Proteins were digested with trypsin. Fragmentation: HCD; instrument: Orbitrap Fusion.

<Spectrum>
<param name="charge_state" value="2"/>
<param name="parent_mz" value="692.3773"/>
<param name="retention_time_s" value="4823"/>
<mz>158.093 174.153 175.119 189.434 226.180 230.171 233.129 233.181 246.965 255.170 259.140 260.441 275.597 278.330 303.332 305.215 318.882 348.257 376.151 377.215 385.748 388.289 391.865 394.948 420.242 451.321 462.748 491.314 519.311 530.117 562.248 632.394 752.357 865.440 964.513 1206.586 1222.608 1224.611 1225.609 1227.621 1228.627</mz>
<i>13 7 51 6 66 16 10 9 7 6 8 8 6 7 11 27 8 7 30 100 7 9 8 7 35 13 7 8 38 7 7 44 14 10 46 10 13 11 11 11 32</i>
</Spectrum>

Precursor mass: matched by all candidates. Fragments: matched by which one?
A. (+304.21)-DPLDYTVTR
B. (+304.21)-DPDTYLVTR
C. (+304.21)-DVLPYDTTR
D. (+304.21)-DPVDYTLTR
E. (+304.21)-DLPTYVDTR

Pick C, (+304.21)-DVLPYDTTR. Matches among the b and y ions: 3 for A, 3 for B, 8 for C, 3 for D and 3 for E.

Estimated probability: 0.98
Labelled peaks: y1+ (175.119); y3+ (377.215); y6+ (752.357); y7+ (865.440); y8+ (964.513); b1+ (420.242); b2+ (519.311); b3+ (632.394); y1-NH3+ (158.093); y2-NH3+ (259.140); a2+ (491.314); int(PYD) (376.151); tag ion (305.215)